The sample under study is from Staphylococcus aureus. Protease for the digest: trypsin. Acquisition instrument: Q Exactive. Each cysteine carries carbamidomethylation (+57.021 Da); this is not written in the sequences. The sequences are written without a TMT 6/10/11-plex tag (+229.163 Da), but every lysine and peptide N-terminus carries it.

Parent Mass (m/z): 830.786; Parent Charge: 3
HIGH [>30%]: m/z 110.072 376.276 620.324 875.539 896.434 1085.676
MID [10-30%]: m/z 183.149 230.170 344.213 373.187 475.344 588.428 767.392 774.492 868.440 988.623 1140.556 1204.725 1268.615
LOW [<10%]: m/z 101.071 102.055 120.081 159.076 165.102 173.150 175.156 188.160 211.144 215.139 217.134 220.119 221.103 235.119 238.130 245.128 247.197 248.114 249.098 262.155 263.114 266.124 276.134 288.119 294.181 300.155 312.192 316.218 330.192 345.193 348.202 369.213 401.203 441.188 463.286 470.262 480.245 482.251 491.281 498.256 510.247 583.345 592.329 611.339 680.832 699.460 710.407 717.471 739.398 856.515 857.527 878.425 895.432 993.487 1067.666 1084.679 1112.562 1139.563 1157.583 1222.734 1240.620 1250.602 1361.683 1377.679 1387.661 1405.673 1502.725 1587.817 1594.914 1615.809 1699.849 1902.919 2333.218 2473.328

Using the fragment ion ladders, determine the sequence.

The precursor's neutral mass is 2489.336 Da, given m/z 830.786 and charge 3+.

y series from the C-terminal end, starting value H2O + H+ (19.018):
y1 376.276: +357.258 = K(+229.16)
y2 475.344: +99.068 = V
y3 588.428: +113.084 = L/I
y4 717.471: +129.043 = E
y5 774.492: +57.021 = G
y6 875.539: +101.047 = T
y7 988.623: +113.084 = L/I
y8 1085.676: +97.053 = P
y9 1222.734: +137.058 = H
y(n) 1594.914: +372.180 = a gap, left open
Mass difference, last y ion to MH+: 895.43 = a gap, left open

b ladder, read from the N-terminal end, beginning with a proton (1.007):
b1 344.213: +343.206 = N with the terminal +229.16
b2 491.281: +147.068 = F
b3 620.324: +129.043 = E
b4 767.392: +147.068 = F
b5 896.434: +129.042 = E
b6 993.487: +97.053 = P
b7 1140.556: +147.069 = F
b8 1268.615: +128.059 = Q
b9 1405.673: +137.058 = H
b10 1502.725: +97.052 = P
b11 1615.809: +113.084 = L/I
b(n) 1902.919: +287.110 = possibly T + W
Going from the last b ion to the whole peptide (MH+ minus water): 569.41 = a gap, left open

The matching sequence is NFEFEPFQHPITGELVK, which has a calculated mass of 2489.336 Da. These steps cannot tell L from I.

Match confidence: 99%
Peak identities: 376.276 -> y1; 475.344 -> y2; 588.428 -> y3; 717.471 -> y4; 774.492 -> y5; 875.539 -> y6; 988.623 -> y7; 1085.676 -> y8; 1222.734 -> y9; 1594.914 -> y12; 344.213 -> b1; 491.281 -> b2; 620.324 -> b3; 767.392 -> b4; 896.434 -> b5; 993.487 -> b6; 1140.556 -> b7; 1268.615 -> b8; 1405.673 -> b9; 1502.725 -> b10; 1615.809 -> b11; 1902.919 -> b14; 699.460 -> y4-H2O; 857.527 -> y6-H2O; 1067.666 -> y8-H2O; 1204.725 -> y9-H2O; 878.425 -> b5-H2O; 1250.602 -> b8-H2O; 1387.661 -> b9-H2O; 316.218 -> a1; 463.286 -> a2; 592.329 -> a3; 739.398 -> a4; 868.440 -> a5; 1112.562 -> a7; 1240.620 -> a8; 1377.679 -> a9; 1587.817 -> a11; 159.076 -> TG internal; 183.149 -> PI-CO internal; 211.144 -> PI internal; 215.139 -> IT internal; 217.134 -> PF-CO internal; 235.119 -> HP internal; 238.130 -> QH-CO internal; 245.128 -> PF internal; 266.124 -> QH internal; 276.134 -> FQ internal; 288.119 -> TGE internal; 294.181 -> PIT-H2O internal; 300.155 -> GEL internal; 312.192 -> PIT internal; 348.202 -> HPI internal; 369.213 -> PITG internal; 373.187 -> PFQ internal; 401.203 -> ITGE internal; 498.256 -> PITGE internal; 510.247 -> PFQH internal; 611.339 -> PITGEL internal; 101.071 -> imm(Q); 102.055 -> imm(E); 110.072 -> imm(H); 120.081 -> imm(F); 230.170 -> cleaved tag